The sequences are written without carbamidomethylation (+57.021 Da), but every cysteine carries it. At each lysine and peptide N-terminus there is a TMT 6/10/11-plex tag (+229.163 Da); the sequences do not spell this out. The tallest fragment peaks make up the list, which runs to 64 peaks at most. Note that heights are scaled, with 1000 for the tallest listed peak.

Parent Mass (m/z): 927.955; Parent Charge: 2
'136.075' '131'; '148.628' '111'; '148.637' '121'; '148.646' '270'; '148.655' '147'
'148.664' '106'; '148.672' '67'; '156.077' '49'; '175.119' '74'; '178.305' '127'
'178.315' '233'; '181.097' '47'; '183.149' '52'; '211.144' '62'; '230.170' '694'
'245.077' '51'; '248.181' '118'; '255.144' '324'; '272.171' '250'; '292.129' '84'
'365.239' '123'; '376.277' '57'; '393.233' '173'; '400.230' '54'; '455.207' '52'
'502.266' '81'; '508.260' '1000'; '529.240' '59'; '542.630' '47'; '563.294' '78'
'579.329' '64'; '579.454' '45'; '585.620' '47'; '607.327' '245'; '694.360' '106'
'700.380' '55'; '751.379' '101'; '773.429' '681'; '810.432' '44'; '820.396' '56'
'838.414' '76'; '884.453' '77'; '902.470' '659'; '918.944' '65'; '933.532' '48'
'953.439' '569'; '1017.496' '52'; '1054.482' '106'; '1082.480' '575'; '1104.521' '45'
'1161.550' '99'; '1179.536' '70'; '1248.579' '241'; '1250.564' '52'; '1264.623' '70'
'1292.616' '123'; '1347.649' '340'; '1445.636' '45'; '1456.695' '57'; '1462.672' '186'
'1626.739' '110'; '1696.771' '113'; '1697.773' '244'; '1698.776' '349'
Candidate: YDVSGSDEPIYQPR
Confidence: almost certain, 99%
Bonds covered: 13 of 13 | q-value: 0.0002 | Order taken from the database: none
Labelled peaks: 175.119 y1, 272.171 y2, 400.230 y3, 563.294 y4, 773.429 y6, 902.470 y7, 1017.496 y8, 1104.521 y9, 1161.550 y10, 1248.579 y11, 1347.649 y12, 1462.672 y13, 393.233 b1, 508.260 b2, 607.327 b3, 694.360 b4, 751.379 b5, 838.414 b6, 953.439 b7, 1082.480 b8, 1179.536 b9, 1292.616 b10, 255.144 y2-17, 884.453 y7-18, 820.396 b6-18, 365.239 a1, 579.329 a3, 1054.482 a8, 1264.623 a10, 918.944 precursor-18^2+, 183.149 int PI-28, 211.144 int PI, 245.077 int DE, 292.129 int YQ, 502.266 int PIYQ, 136.075 imm Y, 230.170 intact tag

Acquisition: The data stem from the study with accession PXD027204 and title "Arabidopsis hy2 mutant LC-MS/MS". The sample derives from Arabidopsis thaliana. Conditions of this sample: strain: Col-4; material: seedlings; genotype: wild type; medium: half-strength Murashige and Skoog, 1% sucrose, agar; fraction: 5. The digest was prepared with trypsin. Fragment spectra were generated by HCD and measured on Orbitrap Fusion Lumos.